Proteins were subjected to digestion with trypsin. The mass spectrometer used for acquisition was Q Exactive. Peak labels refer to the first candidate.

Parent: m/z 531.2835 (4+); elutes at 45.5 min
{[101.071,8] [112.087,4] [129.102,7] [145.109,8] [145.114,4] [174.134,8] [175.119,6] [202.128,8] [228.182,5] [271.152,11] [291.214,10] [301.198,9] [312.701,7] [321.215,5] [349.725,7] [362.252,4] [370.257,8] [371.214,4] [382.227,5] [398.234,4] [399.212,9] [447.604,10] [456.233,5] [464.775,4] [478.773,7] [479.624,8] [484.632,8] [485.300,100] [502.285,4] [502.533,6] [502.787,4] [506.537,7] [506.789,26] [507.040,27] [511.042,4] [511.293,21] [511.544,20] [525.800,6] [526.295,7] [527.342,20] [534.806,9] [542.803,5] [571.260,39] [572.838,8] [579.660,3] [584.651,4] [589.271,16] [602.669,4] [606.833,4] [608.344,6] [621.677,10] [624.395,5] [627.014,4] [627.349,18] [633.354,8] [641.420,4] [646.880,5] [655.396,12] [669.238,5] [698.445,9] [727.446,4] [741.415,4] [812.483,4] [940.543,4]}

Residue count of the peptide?
Residues: 15.

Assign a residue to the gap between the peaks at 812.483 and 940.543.
The residue matching the gap of 128.060 is glutamine (Q), residue mass 128.059.

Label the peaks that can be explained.
y1+ at 291.214, y4+ at 641.420, y4++ at 321.215, y5+ at 698.445, y5++ at 349.725, y6+ at 812.483, y7+ at 940.543, y8++ at 534.806, y9+++ at 447.604, y10++ at 727.446, y10+++ at 485.300, b1+ at 202.128, b5+ at 669.238, y3-NH3+ at 527.342, y4-NH3+ at 624.395, y4-NH3++ at 312.701, y6-NH3++ at 398.234, y8-NH3++ at 526.295, b2-H3PO4+ at 271.152, b3-H3PO4+ at 399.212, b4-H3PO4+ at 456.233, b5-H3PO4+ at 571.260, b7-H3PO4++ at 478.773, b8-H3PO4++ at 542.803, b9-H3PO4++ at 606.833, a1+ at 174.134, precursor-H3PO4++++ at 506.789, imm(Q) at 101.071, imm(R-NH3) at 112.087, cleaved tag at 145.109, precursor-H3PO4++++ 13C at 507.040

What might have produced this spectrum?
(itraq4)-GS(ph)QGDIK(itraq4)QQNGPPRK(itraq4) (firm)

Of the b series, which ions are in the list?
b1 and b5.

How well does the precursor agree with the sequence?
Calc. m/z 531.2837, error -0.4 ppm.

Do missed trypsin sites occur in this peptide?
2 (after K7 and R14).